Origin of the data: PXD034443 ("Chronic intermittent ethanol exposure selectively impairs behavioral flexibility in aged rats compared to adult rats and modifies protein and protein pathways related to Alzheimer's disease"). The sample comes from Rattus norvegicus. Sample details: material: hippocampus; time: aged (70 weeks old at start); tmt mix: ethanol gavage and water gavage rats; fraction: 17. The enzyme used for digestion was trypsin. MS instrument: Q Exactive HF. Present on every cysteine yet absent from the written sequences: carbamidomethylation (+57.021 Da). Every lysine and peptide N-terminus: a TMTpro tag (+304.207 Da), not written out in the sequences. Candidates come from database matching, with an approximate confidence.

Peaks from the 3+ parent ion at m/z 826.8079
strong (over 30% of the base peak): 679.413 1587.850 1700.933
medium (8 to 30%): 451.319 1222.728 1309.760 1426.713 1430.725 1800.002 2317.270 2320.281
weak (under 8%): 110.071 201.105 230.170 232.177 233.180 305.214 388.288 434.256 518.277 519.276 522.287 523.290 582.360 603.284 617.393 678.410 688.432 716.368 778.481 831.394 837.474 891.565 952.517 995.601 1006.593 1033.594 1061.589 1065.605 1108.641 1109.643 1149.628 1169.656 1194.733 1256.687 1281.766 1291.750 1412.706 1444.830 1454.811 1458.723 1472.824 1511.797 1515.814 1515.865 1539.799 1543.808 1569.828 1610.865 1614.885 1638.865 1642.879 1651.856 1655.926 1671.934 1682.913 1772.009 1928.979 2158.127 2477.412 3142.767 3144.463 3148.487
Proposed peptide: EKENLSYDLVPMK
Confidence in the match: 99%
PTMs: only the fixed ones; Formula: C93[13C]21H187N19[15N]6O32S; Error: -0.1 ppm; Explained intensity: 73%; Bonds covered: 11 of 12; Protein match: Heat shock protein 105 kDa (Hsph1, Q66HA8); Location: 83-95; Organism: Rattus norvegicus; Residues the ladder does not order: K2-E3
Peak identities:
mz,ion
305.214,cleaved tag
434.256,b1
451.319,y1
582.360,y2
679.413,y3
778.481,y4
891.565,y5
995.601,b3
1006.593,y6
1109.643,b4
1169.656,y7
1194.733,a5
1222.728,b5
1256.687,y8
1281.766,a6
1291.750,b6-H2O
1309.760,b6
1444.830,a7
1454.811,b7-H2O
1472.824,b7
1569.828,b8-H2O
1587.850,b8
1682.913,b9-H2O
1700.933,b9
1772.009,a10
1800.002,b10